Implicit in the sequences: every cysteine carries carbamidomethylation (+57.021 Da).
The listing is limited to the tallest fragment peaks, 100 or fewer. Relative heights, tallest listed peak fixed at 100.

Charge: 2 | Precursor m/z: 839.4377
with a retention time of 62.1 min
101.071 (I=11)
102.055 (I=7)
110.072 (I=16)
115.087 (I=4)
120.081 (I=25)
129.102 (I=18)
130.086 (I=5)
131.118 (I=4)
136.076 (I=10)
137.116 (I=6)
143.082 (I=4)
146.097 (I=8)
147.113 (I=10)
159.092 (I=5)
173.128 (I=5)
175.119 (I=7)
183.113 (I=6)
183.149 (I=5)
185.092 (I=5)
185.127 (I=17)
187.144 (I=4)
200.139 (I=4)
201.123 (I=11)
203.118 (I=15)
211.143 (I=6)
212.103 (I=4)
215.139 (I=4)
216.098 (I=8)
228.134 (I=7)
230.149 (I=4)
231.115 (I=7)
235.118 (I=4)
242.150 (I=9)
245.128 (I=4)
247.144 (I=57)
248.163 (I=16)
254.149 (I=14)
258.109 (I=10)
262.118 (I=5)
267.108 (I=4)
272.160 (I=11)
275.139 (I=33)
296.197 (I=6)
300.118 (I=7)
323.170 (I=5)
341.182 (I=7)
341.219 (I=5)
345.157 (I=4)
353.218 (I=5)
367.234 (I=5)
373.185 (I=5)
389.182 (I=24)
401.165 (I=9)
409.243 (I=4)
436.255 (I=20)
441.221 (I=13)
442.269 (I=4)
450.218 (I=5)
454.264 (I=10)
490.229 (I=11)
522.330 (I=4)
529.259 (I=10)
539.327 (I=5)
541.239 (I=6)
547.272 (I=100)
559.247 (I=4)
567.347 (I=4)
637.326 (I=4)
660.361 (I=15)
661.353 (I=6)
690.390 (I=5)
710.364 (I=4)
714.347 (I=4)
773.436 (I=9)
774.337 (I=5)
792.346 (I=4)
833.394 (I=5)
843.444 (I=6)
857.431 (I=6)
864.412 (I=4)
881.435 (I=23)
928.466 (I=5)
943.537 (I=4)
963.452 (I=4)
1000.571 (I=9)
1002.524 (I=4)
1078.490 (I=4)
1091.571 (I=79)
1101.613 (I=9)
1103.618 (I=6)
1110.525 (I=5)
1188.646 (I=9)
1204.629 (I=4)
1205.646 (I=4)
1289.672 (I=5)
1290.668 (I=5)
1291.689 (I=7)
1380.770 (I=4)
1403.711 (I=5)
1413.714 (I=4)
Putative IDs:
1. (+26.02)-TFNTSTGGLLLPSDTK | 85%
2. anything else | 15%
Mods: an acetaldehyde adduct on the N-terminus; Matched intensity: 45%; Backbone bonds with an ion: 13 of 15; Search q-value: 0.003; Protein match: X-ray repair cross-complementing protein 6 (XRCC6, P12956); Protein's organism: Homo sapiens
Ions assigned: y5 = 547.272, a2 = 247.144, b2 = 275.139, Imm-F = 120.081, b3 = 389.182, y1-H2O = 129.102, y2 = 248.163, y6 = 660.361, b4 = 490.229, y5-H2O = 529.259, y1 = 147.113, y12 = 1188.646, y10 = 1000.571, y7 = 773.436, internal PSDT = 401.165, y11 = 1101.613, internal TGG = 216.098, internal PSD = 300.118, internal GGL = 228.134, y14 = 1403.711, y1-NH3 = 130.086, y13 M+1 = 1290.668, y4 = 450.218, internal GGLL = 341.219, y13 = 1289.672, b8-H2O = 774.337, y9 = 943.537, b8 = 792.346, y2-H2O = 230.149, b5-H2O = 559.247, b14-NH3 = 1413.714

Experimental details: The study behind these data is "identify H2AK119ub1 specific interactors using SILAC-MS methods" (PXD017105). Organism(s): Homo sapiens. Sample conditions: strain: HEK293T; material: nuclear extract pull-down; extract: mononucleosome pull-down, in-gel digest; bait: H2AK119ub1 mononucleosome and unmodified H2A mononucleosome mixed. Digestion: trypsin. For these measurements the instrument was Q Exactive and fragmentation was done by HCD.